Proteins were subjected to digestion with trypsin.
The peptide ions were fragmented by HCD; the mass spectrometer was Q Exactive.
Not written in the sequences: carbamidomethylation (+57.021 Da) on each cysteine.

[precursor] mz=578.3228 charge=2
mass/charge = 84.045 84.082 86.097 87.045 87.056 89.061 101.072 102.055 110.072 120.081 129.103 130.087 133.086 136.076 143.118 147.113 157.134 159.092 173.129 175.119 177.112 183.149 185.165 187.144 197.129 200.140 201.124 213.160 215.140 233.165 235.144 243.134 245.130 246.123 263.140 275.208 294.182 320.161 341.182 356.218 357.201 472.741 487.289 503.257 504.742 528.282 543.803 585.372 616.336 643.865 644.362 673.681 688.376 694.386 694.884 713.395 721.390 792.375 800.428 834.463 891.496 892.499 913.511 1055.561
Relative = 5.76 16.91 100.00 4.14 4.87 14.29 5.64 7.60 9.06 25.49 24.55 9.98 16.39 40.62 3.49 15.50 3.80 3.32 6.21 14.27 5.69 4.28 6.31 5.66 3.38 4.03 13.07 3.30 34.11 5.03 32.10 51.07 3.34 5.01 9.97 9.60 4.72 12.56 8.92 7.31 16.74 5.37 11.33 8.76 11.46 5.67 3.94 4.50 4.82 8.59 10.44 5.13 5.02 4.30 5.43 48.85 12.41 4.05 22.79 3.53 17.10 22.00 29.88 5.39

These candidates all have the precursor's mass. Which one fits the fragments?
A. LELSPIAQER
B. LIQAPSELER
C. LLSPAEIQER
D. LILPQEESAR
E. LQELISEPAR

Best fit: A

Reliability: very high
Fragment matches: 84.045 (imm. E-H2O) | 86.097 (imm. L/I) | 101.072 (imm. Q) | 102.055 (imm. E) | 173.129 (LS-CO internal) | 175.119 (y1) | 201.124 (LS internal) | 215.140 (a2) | 243.134 (b2) | 356.218 (b3) | 357.201 (y6++) | 503.257 (y4) | 616.336 (y5) | 713.395 (y6) | 800.428 (y7) | 913.511 (y8)